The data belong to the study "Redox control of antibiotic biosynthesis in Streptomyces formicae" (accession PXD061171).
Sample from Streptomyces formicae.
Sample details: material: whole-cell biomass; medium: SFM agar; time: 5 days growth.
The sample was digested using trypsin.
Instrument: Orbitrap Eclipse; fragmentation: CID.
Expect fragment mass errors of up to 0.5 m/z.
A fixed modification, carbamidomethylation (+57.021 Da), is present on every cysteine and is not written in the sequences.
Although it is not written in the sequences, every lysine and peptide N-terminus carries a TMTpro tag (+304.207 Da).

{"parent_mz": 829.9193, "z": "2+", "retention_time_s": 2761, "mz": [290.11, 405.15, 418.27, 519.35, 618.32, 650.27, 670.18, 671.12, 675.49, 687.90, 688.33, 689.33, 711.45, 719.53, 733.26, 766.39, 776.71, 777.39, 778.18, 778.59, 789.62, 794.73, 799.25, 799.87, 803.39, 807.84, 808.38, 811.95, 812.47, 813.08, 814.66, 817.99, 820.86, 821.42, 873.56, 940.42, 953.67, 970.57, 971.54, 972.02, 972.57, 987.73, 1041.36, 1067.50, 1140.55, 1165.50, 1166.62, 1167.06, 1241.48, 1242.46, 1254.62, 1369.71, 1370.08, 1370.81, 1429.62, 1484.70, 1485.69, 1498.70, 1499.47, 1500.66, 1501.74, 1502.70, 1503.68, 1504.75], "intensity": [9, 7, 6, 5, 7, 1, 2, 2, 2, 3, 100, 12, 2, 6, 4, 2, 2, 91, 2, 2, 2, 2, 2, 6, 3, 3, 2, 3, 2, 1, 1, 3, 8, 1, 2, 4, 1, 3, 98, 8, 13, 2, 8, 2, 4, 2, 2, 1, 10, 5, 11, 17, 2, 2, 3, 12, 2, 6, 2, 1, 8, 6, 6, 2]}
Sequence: LTVTHDPADDDR
Est. probability: 99%
Close rivals: none in contention
Modified residues: only the fixed ones | Precursor error: +0.5 ppm | Share of listed intensity explained: 61% | Protein's organism: Streptomyces formicae | Observed mass: 1657.824 Da
What each peak is: y6 at 688.33; b6 at 971.54; b10 at 1369.71; y6 13C at 689.33; b11 at 1484.70; b9 at 1254.62; y11 at 1241.48; y2 at 290.11; y9 at 1041.36; precursor-H2O²⁺ at 820.86; y3 at 405.15; b3 at 618.32; b4 at 719.53; b1 at 418.27; b2 at 519.35; y11 13C at 1242.46; y10 at 1140.55; y8 at 940.42; y7 at 803.39; y6-H2O at 670.18; b11 13C at 1485.69